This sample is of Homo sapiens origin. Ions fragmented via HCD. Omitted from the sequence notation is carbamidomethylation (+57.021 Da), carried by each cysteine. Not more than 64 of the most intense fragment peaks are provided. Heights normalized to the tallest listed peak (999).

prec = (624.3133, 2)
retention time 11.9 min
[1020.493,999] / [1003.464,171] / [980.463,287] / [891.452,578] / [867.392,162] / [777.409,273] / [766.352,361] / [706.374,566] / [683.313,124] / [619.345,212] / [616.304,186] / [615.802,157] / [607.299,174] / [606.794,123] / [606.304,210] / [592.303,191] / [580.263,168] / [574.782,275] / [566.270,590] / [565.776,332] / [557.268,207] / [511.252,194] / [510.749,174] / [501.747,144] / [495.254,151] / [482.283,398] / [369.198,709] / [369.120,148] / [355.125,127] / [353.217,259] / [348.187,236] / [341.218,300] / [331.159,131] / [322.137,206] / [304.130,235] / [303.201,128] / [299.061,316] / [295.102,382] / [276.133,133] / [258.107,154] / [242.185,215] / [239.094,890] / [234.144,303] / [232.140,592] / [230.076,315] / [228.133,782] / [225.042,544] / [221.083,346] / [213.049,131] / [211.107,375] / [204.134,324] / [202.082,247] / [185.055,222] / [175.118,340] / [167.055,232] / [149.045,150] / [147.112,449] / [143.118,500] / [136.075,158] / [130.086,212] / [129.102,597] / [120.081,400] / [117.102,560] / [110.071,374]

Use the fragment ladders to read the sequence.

Precursor neutral mass is 1246.612 Da (m/z 624.3133, charge state 2+).

Starting from water plus a proton (19.018), the y series reads from the C-terminus:
y1 175.118: +156.100 = R
y2 232.140: +57.022 = G
y3 369.198: +137.058 = H
y4 482.283: +113.085 = L/I
y5 619.345: +137.062 = H
y6 706.374: +87.029 = S
y7 777.409: +71.035 = A
y8 891.452: +114.043 = N
y9 1020.493: +129.041 = E
Whole peptide (MH+) minus the last y ion: 227.13 = a gap that may be A + R, or L/I + N, or Q + V (this step gives no order)

b series, reading in from the N-terminus, initial value a proton (1.007):
b2 228.133: +227.126 = a gap that may be A + R, or L/I + N, or Q + V (this step gives no order)
b? 766.352: +538.219 = an unresolved gap

The steps fix <227.126>ENASHLHGR, where a mass stands for residues that they leave open. Read L as L or I.

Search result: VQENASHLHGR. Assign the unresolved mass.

The gap of 227.126 is VQ, calculated 227.127.
Total: 1246.617 Da calculated, 1246.612 Da from the precursor.

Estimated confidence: 99%
What each peak is: imm H 110.071, y1 175.118, b2-NH3 211.107, b2 228.133, y2 232.140, QE internal 258.107, y3 369.198, y4 482.283, y9-H2O++ 501.747, y9++ 510.749, y9++ isotope 511.252, y10-H2O++ 565.776, y10-NH3++ 566.270, y10++ 574.782, precursor-NH3++ 615.802, precursor-NH3++ isotope 616.304, y5 619.345, y6 706.374, b7 766.352, y7 777.409, y8 891.452, y9-NH3 1003.464, y9 1020.493